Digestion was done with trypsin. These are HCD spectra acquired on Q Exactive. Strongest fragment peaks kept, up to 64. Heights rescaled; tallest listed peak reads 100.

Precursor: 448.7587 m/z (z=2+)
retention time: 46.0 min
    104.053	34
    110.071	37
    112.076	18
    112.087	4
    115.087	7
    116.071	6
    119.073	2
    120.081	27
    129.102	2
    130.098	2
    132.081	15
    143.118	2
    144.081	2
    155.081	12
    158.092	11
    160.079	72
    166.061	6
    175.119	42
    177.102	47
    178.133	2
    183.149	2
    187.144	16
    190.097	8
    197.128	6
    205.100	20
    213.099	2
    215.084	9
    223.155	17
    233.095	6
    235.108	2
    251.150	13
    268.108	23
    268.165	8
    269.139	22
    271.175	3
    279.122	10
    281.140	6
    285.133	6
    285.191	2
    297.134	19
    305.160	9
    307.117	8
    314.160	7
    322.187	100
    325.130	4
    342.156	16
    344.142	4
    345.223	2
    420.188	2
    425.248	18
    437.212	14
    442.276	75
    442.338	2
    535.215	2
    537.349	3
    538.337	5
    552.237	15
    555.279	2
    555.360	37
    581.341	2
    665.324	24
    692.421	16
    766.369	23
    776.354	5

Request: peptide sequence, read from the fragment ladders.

For the precursor at m/z 448.7587 in charge state 2+, the neutral mass is 895.503 Da.

Here is the y series, read from the C-terminus and starting from water plus a proton (19.018):
y1 175.119: +156.101 = R
y3 345.223: +170.104 = a gap, perhaps A + V, or G + L/I
y4 442.276: +97.053 = P
y5 555.360: +113.084 = L/I
y6 692.421: +137.061 = H
Delta (MH+ - last y): 204.09 = F with the terminal +57.02

These steps get as far as [Carbamidomethyl]-FHLP[170.104]R, leaving the gaps open. Mass does not tell L from I, so L stands for either.

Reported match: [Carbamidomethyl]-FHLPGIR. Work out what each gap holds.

- GI: calculated 170.106, observed 170.104
The whole peptide comes to 895.503 Da, against 895.503 measured.

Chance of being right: 0.85
Matched peaks: 110.071 immonium H, 112.087 immonium R-NH3, 120.081 immonium F, 158.092 y1-NH3+, 175.119 y1+, 177.102 a1+, 268.165 int LPG, 271.175 y2-NH3+, 305.160 b5++, 314.160 a2+, 342.156 b2+, 345.223 y3+, 425.248 y4-NH3+, 442.276 y4+, 538.337 y5-NH3+, 555.360 y5+, 692.421 y6+